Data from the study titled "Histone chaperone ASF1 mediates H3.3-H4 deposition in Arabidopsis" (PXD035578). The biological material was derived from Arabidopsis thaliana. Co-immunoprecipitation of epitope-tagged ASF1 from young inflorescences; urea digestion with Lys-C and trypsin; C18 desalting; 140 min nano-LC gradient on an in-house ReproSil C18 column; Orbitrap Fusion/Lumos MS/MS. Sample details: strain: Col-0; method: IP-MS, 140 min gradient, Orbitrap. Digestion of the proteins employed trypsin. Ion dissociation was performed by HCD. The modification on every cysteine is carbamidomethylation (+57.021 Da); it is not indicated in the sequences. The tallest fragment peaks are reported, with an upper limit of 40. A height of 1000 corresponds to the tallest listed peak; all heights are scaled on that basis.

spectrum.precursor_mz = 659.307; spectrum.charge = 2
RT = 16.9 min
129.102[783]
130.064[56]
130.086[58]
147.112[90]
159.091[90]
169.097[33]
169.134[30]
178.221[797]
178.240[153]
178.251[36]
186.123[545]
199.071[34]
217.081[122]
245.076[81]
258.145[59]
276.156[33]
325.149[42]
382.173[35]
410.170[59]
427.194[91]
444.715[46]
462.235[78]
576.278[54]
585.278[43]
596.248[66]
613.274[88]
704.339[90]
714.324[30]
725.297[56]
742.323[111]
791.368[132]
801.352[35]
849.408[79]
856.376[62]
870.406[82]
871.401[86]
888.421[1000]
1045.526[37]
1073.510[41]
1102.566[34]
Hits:
* DEGKPSGANWEK 99%
Modifications: none; Calculated monoisotopic mass: 1316.5997 Da; Matched intensity: 67%; Cleavage: one end was not made by the enzyme; Order not shown by the fragments: D1-E2, G3-K4, G7-A8
Marked peaks: 129.102 [y1-H2O]; 130.086 [y1-NH3]; 147.112 [y1]; 159.091 [Imm-W]; 186.123 [internal GK]; 217.081 [a2]; 245.076 [b2]; 258.145 [y2-H2O]; 276.156 [y2]; 427.194 [internal PSGAN]; 444.715 [y8^2]; 462.235 [y3]; 576.278 [y4]; 613.274 [internal PSGANW]; 704.339 [y6]; 791.368 [y7]; 856.376 [b9]; 870.406 [y8-H2O]; 871.401 [y8-NH3]; 888.421 [y8]